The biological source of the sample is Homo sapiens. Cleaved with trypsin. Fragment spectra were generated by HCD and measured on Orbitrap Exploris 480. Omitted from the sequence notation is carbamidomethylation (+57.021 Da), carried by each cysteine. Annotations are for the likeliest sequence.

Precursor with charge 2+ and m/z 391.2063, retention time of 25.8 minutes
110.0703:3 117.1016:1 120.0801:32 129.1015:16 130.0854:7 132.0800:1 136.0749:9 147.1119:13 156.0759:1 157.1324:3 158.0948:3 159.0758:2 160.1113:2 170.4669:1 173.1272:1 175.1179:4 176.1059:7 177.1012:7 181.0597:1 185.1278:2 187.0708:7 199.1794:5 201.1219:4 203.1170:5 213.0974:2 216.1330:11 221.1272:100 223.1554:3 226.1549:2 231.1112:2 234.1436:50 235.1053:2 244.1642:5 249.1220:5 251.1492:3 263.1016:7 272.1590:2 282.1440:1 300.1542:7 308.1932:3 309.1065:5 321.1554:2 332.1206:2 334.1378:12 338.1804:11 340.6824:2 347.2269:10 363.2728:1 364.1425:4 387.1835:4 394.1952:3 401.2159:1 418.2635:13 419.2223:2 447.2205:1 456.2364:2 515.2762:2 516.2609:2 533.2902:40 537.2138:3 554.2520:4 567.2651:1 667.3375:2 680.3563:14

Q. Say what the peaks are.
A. 147.11: y1 +K, 234.14: y2 +S, 347.23: y3 +I, 418.26: y4 +A, 533.29: y5 +D, 680.36: y6 +F, 340.68: y6²⁺, 249.12: b2 +TF, 129.10: y1-H2O, 130.09: y1-NH3, 216.13: y2-H2O, 201.12: y4-NH3²⁺, 515.28: y5-H2O, 516.26: y5-NH3, 231.11: b2-H2O, 221.13: a2, 157.13: internal AI-CO, 159.08: internal DA-CO, 185.13: internal AI, 187.07: internal DA, 235.11: internal FD-CO, 263.10: internal FD, 272.16: internal AIS, 300.15: internal DAI, 334.14: internal FDA, 387.18: internal DAIS, 447.22: internal FDAI, 120.08: imm. F

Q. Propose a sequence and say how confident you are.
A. TFDAISK (confident)

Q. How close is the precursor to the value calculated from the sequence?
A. Since the calculated m/z is 391.2082, the error works out to -4.8 ppm.

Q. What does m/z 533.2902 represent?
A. The signal at m/z 533.2902 is annotated y5: the last 5 residues (DAISK), charge 1+.